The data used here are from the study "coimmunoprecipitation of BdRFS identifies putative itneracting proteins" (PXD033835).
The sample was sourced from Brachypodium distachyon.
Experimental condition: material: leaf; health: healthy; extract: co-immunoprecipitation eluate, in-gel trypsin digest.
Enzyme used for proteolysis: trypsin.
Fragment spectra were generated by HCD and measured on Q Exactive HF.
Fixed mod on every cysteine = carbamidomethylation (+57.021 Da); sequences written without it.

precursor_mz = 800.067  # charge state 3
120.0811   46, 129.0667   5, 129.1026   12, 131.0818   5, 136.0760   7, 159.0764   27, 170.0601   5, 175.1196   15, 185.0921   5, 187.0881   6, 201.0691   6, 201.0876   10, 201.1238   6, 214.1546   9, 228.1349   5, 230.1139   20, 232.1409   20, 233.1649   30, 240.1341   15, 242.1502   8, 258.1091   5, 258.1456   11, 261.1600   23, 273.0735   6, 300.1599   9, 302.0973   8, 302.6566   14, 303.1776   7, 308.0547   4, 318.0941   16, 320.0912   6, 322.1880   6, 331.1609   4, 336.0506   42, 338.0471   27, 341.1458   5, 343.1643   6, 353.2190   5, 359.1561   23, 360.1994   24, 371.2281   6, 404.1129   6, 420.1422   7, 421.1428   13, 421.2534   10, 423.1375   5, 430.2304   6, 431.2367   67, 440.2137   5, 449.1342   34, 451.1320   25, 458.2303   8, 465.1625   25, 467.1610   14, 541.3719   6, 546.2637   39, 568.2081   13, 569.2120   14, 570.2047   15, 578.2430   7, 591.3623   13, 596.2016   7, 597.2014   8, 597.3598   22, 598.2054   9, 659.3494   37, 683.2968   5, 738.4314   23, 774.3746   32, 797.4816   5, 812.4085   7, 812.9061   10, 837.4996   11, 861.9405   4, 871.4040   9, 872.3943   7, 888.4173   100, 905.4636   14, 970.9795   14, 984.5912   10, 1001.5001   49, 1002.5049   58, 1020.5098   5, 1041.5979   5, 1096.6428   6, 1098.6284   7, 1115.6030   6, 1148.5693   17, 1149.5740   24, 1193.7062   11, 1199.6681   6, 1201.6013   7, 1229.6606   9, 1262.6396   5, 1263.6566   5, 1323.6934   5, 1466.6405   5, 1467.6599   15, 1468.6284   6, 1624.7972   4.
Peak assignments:
F immonium 120.0811
a2 131.0818
b2 159.0764
y1 175.1196
b3 230.1139
y2 322.1880
a4 331.1609
b4-H2O 341.1458
b4 359.1561
y3 421.2534
a5 430.2304
b5-H2O 440.2137
b5 458.2303
y5 591.3623
y6 738.4314
y14++ 812.4085
y14++ 13C 812.9061
y7 837.4996
y15++ 861.9405
y16++ 905.4636
y17++ 970.9795
y18++ 1020.5098
y11 1323.6934
Sequences that fit: {"TGAEVMSVANDDENKVFGIVFR": "very high, 99%"}
Modifications: none; Calculated monoisotopic mass: 2397.1635 Da; Bond coverage: 14 of 21; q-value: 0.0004; Protein match: Peptidase M16C associated domain-containing protein (LOC100836872, I1IEX5); Species: Brachypodium distachyon; Residues whose order the peaks leave open: T1-G2, A9-D11, D12-K15, G18-I19